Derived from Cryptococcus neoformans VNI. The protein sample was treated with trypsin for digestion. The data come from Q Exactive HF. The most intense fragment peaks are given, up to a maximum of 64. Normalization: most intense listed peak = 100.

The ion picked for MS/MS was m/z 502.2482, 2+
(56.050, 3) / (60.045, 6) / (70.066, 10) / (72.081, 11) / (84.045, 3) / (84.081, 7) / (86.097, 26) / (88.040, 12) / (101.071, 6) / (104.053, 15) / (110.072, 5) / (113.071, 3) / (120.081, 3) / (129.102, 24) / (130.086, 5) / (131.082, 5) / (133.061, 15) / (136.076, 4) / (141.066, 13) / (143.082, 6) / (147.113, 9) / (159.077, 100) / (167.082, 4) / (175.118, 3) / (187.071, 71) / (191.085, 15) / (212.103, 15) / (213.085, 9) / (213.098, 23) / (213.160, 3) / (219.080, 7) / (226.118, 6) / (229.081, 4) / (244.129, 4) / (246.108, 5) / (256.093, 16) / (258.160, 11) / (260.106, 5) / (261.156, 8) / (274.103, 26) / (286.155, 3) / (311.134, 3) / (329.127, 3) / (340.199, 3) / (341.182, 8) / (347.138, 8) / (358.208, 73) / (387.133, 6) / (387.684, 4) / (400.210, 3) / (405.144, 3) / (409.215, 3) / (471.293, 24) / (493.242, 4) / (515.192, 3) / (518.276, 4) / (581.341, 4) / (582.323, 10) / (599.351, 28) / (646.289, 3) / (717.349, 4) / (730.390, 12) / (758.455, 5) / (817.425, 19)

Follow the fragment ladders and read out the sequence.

The precursor is at m/z 502.2482, its charge is 2+, and its neutral mass is 1002.482 Da.

y-ion ladder, read starting at the C-terminus, from H2O plus a proton (19.018):
y1 147.113: +128.095 = K
y2 261.156: +114.043 = N
y3 358.208: +97.052 = P
y4 471.293: +113.085 = L/I
y5 599.351: +128.058 = Q
y6 730.390: +131.039 = M
y7 817.425: +87.035 = S
From: last y ion; to: whole peptide (MH+); difference: 186.06 = a gap that fits W, or A + D, or E + G (order open)

b ladder from the N-terminus, baseline proton = 1.007:
b? 187.071: +186.064 = a gap that fits W, or A + D, or E + G (order open)
b? 274.103: +87.032 = S
b? 405.144: +131.041 = M
b? 646.289: +241.145 = a gap that fits L/I + Q (order open)
Remainder from the last b ion to MH+ minus water: 339.19 = an unread stretch

So far the sequence reads <gap 186.064>SMQLPNK, with masses in place of the unread parts. Leu and Ile weigh the same, so both are written L.

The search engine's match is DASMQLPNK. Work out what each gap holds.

Gap 186.064 -> DA (186.064)
Peptide mass: 1002.480 Da (calculated).

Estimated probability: 99%
Fragment matches:
- y1, 147.113
- y2, 261.156
- y3, 358.208
- y4, 471.293
- y5, 599.351
- y6, 730.390
- y7, 817.425
- y7^2, 409.215
- b2, 187.071
- b3, 274.103
- b4, 405.144
- b6, 646.289
- y1-18, 129.102
- y1-17, 130.086
- y2-17, 244.129
- y3-18, 340.199
- y3-17, 341.182
- y5-17, 582.323
- y7-18^2, 400.210
- b3-18, 256.093
- b4-18, 387.133
- b5-18, 515.192
- a1, 88.040
- a2, 159.077
- a3, 246.108
- parent-18^2, 493.242
- internal SM-28, 191.085
- internal PN, 212.103
- internal SM, 219.080
- internal MQ, 260.106
- internal SMQ-18, 329.127
- internal SMQ, 347.138
- immonium S, 60.045
- immonium P, 70.066
- immonium Q-17, 84.045
- immonium K-17, 84.081
- immonium L/I, 86.097
- immonium Q, 101.071
- immonium M, 104.053